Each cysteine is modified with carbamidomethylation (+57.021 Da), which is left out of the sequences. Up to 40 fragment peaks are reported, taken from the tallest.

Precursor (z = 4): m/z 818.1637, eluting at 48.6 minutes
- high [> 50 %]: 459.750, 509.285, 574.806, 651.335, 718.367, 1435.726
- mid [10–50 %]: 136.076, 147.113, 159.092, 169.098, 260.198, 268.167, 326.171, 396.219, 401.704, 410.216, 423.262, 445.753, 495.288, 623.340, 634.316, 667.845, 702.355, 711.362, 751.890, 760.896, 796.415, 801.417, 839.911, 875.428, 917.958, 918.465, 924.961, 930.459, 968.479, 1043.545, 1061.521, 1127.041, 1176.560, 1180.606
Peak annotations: 147.113 (y1 +K), 260.198 (y2 +L), 423.262 (y3 +Y), 801.417 (y7), 930.459 (y8 +E), 1043.545 (y9 +L), 1180.606 (y10 +H), 634.316 (y11^2 +S), 1435.726 (y13 +PA), 718.367 (y13^2), 839.911 (y15^2 +NE), 875.428 (y16^2 +A), 924.961 (y17^2 +V), 968.479 (y18^2 +S), 1061.521 (y19^2 +W), 1127.041 (y20^2 +M), 651.335 (b5), 326.171 (b5^2), 410.216 (b7^2 +PA), 459.750 (b8^2 +V), 509.285 (b9^2 +V), 574.806 (b10^2 +M), 667.845 (b11^2 +W), 711.362 (b12^2 +S), 760.896 (b13^2 +V), 796.415 (b14^2 +A), 917.958 (b16^2 +NE), 401.704 (b7-NH3^2), 702.355 (b12-H2O^2), 751.890 (b13-H2O^2), 623.340 (a5), 169.098 (internal-PA), 268.167 (internal-PAV), 136.076 (Y immonium), 159.092 (W immonium), 918.465 (b16^2 13C)
Call: RDKNHPAVVMWSVANEPASHLESAGYYLK (prob. 99%)
PTMs: none | Monoisotopic mass: 3268.6088 Da | Error: +5.2 ppm | Intensity explained: 92% | Residues whose order the peaks leave open: R1-H5, P6-A7, N15-E16, P17-A18, S23-Y26

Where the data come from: The material is from Homo sapiens. Protease used: trypsin. The method of fragmentation was HCD.